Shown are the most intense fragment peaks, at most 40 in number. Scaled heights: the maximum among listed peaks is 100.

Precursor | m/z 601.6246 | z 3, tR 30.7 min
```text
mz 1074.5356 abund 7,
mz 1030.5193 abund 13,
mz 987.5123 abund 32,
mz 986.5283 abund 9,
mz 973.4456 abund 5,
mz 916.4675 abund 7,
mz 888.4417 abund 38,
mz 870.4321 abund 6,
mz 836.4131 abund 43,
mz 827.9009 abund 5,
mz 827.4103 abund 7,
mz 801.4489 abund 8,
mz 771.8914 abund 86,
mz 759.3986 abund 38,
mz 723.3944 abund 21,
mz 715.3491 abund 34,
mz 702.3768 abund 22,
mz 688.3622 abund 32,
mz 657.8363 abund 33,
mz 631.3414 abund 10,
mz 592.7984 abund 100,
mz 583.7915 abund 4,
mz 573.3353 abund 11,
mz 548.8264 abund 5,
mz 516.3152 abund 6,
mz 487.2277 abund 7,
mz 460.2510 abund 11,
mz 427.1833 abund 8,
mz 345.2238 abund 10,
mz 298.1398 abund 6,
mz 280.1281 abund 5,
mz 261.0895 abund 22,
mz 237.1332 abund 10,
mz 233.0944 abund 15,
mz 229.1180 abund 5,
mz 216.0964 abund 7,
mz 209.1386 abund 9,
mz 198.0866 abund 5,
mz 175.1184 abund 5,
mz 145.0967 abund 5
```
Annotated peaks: 175.1184 -> y1 | 233.0944 -> a2 | 261.0895 -> b2 | 516.3152 -> y4 | 631.3414 -> y5 | 657.8363 -> y11++ | 715.3491 -> y12++ | 771.8914 -> y13++ | 827.4103 -> y14-H2O++ | 827.9009 -> y14-NH3++ | 836.4131 -> y14++
Rank 1: MEIDSRPN[+0.9840]EVDIVER - highly likely
Monoisotopic mass: 1801.8516 Da; Mass error: +0.2 ppm; Intensity explained: 37%; Bond coverage: 7 of 14; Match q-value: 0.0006; Organism: Ferrimicrobium acidiphilum; Observed mass: 1801.852 Da

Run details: Source organism: Ferrimicrobium acidiphilum DSM 19497. Recorded for this sample: strain: DSM 19497; material: cells. Proteolytic enzyme: trypsin. The fragmentation method was HCD, and the measurements were made on Orbitrap Fusion.